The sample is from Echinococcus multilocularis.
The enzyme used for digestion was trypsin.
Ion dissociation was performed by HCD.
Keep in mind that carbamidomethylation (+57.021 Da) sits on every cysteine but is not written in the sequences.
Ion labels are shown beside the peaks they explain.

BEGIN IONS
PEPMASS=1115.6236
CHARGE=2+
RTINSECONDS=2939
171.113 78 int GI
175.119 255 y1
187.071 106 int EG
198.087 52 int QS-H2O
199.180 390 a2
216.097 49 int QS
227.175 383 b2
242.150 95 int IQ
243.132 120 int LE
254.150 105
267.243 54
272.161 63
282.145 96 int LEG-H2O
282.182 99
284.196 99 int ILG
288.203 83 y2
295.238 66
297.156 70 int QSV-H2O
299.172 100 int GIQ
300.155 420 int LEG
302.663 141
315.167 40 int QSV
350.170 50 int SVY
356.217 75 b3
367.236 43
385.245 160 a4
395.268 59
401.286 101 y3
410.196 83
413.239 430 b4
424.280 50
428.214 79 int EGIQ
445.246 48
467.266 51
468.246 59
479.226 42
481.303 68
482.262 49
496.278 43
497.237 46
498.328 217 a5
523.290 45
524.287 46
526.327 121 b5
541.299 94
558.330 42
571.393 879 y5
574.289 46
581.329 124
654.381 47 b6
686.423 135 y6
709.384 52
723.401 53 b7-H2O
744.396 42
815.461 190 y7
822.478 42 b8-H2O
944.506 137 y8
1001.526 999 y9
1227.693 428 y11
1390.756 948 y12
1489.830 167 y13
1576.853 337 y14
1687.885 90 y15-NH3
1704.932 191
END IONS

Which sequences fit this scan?
LLEGIQSVYILGEEDGLIIR
ID confidence: 99%

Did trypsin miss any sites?
None.

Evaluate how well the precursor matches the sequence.
The theoretical m/z is 1115.6201, which gives an error of +3.1 ppm.